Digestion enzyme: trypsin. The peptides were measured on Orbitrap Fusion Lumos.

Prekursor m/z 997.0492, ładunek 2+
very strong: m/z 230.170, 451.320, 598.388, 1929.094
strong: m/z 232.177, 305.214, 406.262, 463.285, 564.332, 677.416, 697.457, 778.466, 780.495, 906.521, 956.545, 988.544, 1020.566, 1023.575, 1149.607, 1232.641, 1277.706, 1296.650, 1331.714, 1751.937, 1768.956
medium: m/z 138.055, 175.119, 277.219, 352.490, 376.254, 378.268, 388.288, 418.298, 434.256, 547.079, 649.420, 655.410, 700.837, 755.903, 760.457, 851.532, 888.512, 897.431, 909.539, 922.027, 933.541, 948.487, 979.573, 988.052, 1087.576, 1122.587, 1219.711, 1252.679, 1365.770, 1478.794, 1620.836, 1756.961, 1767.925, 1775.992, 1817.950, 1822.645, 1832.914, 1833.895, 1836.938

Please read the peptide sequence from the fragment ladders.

The precursor has m/z 997.0492 and charge 2+, which gives a neutral mass of 1992.084 Da.

y series, C-terminal residue first, counted from water plus a proton (19.018):
y1 451.320: +432.302 = K(+304.21)
y2 598.388: +147.068 = F
y3 697.457: +99.069 = V
y? 1087.576: +390.119 = a gap of unknown composition
From the final y ion to the full peptide (MH+): 905.52 = a gap of unknown composition

b series from the N-terminal end, starting value H+ (1.007):
b1 406.262: +405.255 = T with the terminal +304.21
b2 463.285: +57.023 = G
b3 564.332: +101.047 = T
b4 677.416: +113.084 = L/I
b5 778.466: +101.050 = T
b6 906.521: +128.055 = Q
b7 1020.566: +114.045 = N
b8 1149.607: +129.041 = E
b9 1296.650: +147.043 = M(+15.99)
MH+ - H2O - last b ion: 678.43 = a gap of unknown composition

The peptide [+304.2071]-TGTLTQNEM[+15.9949]VFK[+304.2071] is the match, with a theoretical mass of 1992.085 Da. The steps do not tell L from I, so the letters chosen there are not shown by the ladders.

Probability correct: 0.99
Marked peaks:
305.214 whole tag
378.268 a1
406.262 b1
451.320 y1
463.285 b2
564.332 b3
598.388 y2
649.420 a4
677.416 b4
697.457 y3
760.457 b5-H2O
778.466 b5
780.495 y4-CH4SO
888.512 b6-H2O
906.521 b6
909.539 y5-CH4SO
988.052 precursor-H2O++
988.544 precursor-NH3++
1020.566 b7
1023.575 y6-CH4SO
1087.576 y6
1149.607 b8
1232.641 b9-CH4SO
1252.679 y8-CH4SO
1296.650 b9
1331.714 b10-CH4SO
1365.770 y9-CH4SO